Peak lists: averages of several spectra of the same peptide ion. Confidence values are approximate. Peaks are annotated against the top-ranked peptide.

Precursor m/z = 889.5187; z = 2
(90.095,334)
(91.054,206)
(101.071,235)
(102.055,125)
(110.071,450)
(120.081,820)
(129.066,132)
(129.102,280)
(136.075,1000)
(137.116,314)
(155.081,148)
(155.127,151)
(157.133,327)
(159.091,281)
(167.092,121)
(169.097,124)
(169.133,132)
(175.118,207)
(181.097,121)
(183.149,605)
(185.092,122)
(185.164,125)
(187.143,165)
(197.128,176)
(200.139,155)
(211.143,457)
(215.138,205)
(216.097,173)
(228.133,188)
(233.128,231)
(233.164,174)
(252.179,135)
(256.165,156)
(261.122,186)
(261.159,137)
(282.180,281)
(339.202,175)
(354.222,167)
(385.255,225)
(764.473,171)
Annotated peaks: 120.08: imm. F | 137.12: y1-H2O | 155.13: y1 | 233.16: a2 | 261.16: b2 | 354.22: y4 | 764.47: y8
Match: IFPLAGVTTNPSIIAAGK(+8.01) (confidence 0.60)

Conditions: Sample source (organism): Escherichia coli. Fragmentation: HCD.